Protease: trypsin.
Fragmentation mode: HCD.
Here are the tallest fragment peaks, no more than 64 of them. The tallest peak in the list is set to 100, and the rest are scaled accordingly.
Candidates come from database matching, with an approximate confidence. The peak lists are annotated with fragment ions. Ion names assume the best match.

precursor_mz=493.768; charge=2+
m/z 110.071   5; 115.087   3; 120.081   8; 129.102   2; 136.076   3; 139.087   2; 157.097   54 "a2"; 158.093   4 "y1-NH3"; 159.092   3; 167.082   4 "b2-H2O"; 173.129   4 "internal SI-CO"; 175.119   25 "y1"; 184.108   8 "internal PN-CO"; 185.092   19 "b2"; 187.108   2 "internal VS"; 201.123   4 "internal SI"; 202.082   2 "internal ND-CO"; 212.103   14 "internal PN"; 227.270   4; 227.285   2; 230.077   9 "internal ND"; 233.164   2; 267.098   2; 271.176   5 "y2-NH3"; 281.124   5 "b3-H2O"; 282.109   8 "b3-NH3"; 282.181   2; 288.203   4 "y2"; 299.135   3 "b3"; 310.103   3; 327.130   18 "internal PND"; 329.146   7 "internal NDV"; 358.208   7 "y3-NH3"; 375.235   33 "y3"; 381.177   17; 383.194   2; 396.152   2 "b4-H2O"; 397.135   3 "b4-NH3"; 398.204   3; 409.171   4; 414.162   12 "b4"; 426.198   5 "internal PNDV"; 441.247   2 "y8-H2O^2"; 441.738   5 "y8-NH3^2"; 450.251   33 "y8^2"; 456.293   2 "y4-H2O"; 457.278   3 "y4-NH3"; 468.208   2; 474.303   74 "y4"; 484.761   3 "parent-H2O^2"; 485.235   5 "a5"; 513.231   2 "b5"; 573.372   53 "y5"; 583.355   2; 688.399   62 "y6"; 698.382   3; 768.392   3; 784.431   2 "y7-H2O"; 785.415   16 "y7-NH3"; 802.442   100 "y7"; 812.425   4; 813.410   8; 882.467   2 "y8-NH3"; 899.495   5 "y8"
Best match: SPNDVVSIR
Match confidence: confident
PTMs: none | Elemental formula: C41H71N13O15 | Theoretical neutral mass: 985.5193 Da | Backbone bonds with an ion: 8 of 8 | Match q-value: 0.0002 | Order not fixed by the main ion series: none